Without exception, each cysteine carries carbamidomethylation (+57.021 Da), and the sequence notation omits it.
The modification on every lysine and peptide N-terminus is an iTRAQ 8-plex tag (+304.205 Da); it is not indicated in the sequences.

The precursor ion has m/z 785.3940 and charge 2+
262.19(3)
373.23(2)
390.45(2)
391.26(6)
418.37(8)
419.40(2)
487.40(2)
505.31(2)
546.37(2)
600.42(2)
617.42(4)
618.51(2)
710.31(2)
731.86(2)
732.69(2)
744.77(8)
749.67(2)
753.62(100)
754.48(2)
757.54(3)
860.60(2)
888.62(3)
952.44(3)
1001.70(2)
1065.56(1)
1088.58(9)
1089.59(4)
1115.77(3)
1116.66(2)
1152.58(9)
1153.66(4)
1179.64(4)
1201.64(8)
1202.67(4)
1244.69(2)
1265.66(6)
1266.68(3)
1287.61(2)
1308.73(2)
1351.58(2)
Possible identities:
1) LSLNQGM(ox)DESR (prob. 0.99)
Formula: C56[13C]7H108N19[15N]O24S | Explained intensity: 20% | Cleavages seen: 5 of 10 | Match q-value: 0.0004 | Protein: Starch-binding domain-containing protein 1 (Stbd1, Q5FVN1) | Location: 207-217 | Measured neutral mass: 1568.773 Da
Peak labels: 262.19: y2, 391.26: y3, 952.44: y8, 1152.58: y10, 418.37: b1, 860.60: b5, 1179.64: b8, 1308.73: b9, 487.40: b2-H2O, 600.42: b3-H2O, 419.40: b1 isotope, 1153.66: y10 isotope

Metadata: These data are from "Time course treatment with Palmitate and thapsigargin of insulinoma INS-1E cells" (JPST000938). The biological material was derived from Rattus rattus. Sample details: material: INS-1E insulinoma cells; strain: INS-1E. Proteolysis was carried out with trypsin. The mass spectrometer used was LTQ Orbitrap Velos, with CID as the fragmentation method. Fragment masses are of low resolution, good to about 0.5 m/z.